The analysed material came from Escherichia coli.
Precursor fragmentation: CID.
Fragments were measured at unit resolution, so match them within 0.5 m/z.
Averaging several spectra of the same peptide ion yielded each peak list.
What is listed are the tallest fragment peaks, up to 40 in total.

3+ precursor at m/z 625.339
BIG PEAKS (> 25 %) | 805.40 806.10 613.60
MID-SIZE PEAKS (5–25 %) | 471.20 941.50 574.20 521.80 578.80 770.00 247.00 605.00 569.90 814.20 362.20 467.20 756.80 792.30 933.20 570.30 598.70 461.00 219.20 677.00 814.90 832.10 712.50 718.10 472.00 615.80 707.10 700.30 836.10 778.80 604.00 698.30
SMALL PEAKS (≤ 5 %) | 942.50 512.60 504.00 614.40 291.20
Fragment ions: 362.20: y4 | 461.00: y5 | 574.20: y6 | 941.50: y10 | 471.20: y10^2 | 521.80: y11^2 | 578.80: y12^2 | 778.80: y16^2 | 247.00: b2 | 504.00: b5 | 605.00: b6 | 718.10: b7 | 832.10: b8 | 933.20: b9 | 467.20: b9^2 | 707.10: b14^2 | 756.80: b15^2 | 792.30: b16^2 | 569.90: y12-H2O^2 | 770.00: y16-H2O^2 | 805.40: y17-H2O^2 | 700.30: b7-H2O | 698.30: b14-H2O^2 | 814.20: y17^2 or b8-H2O | 942.50: y10 M+1
Peptide: FVADATINTPNGVLVASGK (confident)
PTMs: none
Calculated monoisotopic mass: 1872.9945 Da
Share of listed intensity explained: 63%
Bond coverage: 11 of 18